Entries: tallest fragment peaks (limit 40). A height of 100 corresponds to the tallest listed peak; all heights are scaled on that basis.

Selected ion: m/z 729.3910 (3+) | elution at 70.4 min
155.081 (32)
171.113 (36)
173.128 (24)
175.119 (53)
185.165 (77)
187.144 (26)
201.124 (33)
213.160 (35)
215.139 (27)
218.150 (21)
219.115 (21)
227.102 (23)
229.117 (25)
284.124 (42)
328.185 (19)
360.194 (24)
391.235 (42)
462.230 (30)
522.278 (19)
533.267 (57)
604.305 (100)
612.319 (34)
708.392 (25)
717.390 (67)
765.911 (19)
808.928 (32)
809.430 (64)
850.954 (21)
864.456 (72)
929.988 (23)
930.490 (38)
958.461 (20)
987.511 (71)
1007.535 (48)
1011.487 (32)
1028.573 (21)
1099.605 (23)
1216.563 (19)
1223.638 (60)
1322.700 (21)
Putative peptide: VLDASGRPVAGAEVFLAASAER
ID confidence: 90%
Could also be: none
Modifications: none
Chemical formula: C95H156N28O31
Monoisotopic mass: 2185.1491 Da
Explained intensity: 59%
Cleavages seen: 10 of 21
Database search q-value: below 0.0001
Protein: Carboxypeptidase regulatory-like domain-containing protein (MXAN_4396, Q1D454)
Species: Myxococcus xanthus
Precursor neutral mass: 2185.151 Da
Stretches of unproven order: V1-L2, A4-S5, G6-E13, S19-E21
Peak annotations: 604.31: y6 | 185.17: a2 | 864.46: y8 | 987.51: y20++ | 717.39: y7 | 1223.64: b13 | 533.27: y5 | 175.12: y1 | 930.49: y19++ isotope | 171.11: int. VA | 213.16: b2 | 612.32: b13++ | 201.12: int. LD-CO | 462.23: y4 | 229.12: int. LD | 929.99: y19++ | 850.95: y17++ | 1322.70: b14 | 328.19: b3

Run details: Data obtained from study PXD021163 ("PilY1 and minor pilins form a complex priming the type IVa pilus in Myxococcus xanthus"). Source organism: Myxococcus xanthus DK 1622. The sample: strain: DK1622 derivative. enzyme=trypsin. For these measurements the instrument was Q Exactive.